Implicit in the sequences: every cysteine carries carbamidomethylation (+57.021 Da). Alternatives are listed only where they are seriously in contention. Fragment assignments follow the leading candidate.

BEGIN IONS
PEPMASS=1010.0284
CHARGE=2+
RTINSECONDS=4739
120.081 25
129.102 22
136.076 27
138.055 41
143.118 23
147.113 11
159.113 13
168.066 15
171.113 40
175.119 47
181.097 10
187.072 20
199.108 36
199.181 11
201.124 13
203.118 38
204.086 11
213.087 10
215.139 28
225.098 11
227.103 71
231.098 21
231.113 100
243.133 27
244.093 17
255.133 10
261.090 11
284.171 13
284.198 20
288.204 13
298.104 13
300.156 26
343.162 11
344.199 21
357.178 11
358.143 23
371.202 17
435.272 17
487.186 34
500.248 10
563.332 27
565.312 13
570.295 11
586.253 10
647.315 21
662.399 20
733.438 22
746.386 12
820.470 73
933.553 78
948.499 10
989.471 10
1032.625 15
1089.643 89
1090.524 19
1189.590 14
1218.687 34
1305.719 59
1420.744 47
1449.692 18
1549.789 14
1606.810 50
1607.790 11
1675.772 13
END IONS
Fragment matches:
mz,ion
1089.64,y10
933.55,y8
820.47,y7
1305.72,y12
1606.81,y15
175.12,y1
1420.74,y13
171.11,b2
1218.69,y11
215.14,int(LE-CO)
243.13,int(LE)
563.33,y4
300.16,int(GLE)
120.08,F immonium
143.12,a2
733.44,y6
662.40,y5
187.07,int(EG)
284.20,b3
435.27,y3
1032.63,y9
1549.79,y14
201.12,int(IS)
288.20,y2
357.18,int(GLEG)
Candidate: LGLEGEDSEGVISAVQFLR (0.99)
Mods: none
Chemical formula: C88H143N23O31
Calculated monoisotopic mass: 2018.0320 Da
Mass error: +5.1 ppm
Matched intensity: 52%
Backbone bonds with an ion: 17 of 18
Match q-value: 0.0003
Protein: Pyridine nucleotide-disulphide oxidoreductase family protein (TDE_1594, Q73MB5)
Protein positions: 325-343
Residues the ladder does not order: L1-G2

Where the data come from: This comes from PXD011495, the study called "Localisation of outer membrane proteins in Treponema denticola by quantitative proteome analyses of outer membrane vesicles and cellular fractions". The sample under study is from Treponema denticola ATCC 35405. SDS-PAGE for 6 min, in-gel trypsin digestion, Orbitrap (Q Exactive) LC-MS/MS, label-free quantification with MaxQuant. Conditions of this sample: strain: ATCC 35405. The enzyme used for digestion was trypsin. Tandem mass spectra were obtained on Q Exactive by means of HCD fragmentation.